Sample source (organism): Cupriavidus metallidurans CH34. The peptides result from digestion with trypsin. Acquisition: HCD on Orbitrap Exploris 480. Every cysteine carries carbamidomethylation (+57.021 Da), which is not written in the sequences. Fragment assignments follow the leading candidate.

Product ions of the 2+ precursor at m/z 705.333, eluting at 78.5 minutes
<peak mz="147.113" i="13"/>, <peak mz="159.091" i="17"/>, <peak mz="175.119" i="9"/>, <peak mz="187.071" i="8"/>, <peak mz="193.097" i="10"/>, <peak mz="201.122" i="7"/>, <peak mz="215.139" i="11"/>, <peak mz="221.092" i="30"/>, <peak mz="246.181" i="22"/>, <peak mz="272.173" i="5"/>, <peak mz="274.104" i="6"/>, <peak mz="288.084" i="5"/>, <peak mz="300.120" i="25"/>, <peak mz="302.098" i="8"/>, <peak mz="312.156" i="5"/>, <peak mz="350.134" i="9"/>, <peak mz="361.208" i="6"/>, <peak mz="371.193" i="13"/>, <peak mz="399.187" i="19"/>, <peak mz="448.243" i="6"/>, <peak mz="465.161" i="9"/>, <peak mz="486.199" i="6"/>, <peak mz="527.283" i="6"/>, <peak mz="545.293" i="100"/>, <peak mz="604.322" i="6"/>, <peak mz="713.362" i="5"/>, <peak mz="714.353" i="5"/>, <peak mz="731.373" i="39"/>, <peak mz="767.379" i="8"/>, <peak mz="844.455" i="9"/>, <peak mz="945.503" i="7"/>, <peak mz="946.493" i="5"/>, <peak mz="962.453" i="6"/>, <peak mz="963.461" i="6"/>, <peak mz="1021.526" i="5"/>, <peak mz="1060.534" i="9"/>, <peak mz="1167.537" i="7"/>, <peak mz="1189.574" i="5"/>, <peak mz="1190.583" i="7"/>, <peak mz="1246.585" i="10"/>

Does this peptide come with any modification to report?
The answer is no.

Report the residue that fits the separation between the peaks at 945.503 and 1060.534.
Delta = 115.031; match: aspartate (D) (residue mass 115.027).

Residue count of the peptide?
A total of 12 residues.

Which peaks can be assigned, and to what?
147.113: y1 +K
246.181: y2 +V
361.208: y3 +D
448.243: y4 +S
545.293: y5 +P
731.373: y6 +W
844.455: y7 +L
945.503: y8 +T
1060.534: y9 +D
1189.574: y10 +E
1246.585: y11 +G
221.092: b2 +YG
350.134: b3 +E
465.161: b4 +D
527.283: y5-H2O
713.362: y6-H2O
193.097: a2
187.071: internal GE
215.139: internal TL
300.120: internal PSD
302.098: internal GED
399.187: internal PSDV
486.199: internal WPSD
159.091: immonium W
1190.583: y10 iso1

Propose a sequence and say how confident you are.
YGEDTLWPSDVK
Match probability: 99%
Alternative assignments: none

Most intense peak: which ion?
The annotation at m/z 545.293 is y5, which stands for the last 5 residues (PSDVK), charge 1+.

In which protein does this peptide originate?
Glutathione S-transferase (h, Q1LKD5), residues 85 to 96.

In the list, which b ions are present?
b2, b3 and b4.

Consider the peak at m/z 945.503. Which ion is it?
The peak at m/z 945.503 belongs to y8, i.e. the last 8 residues (TLWPSDVK), charge 1+.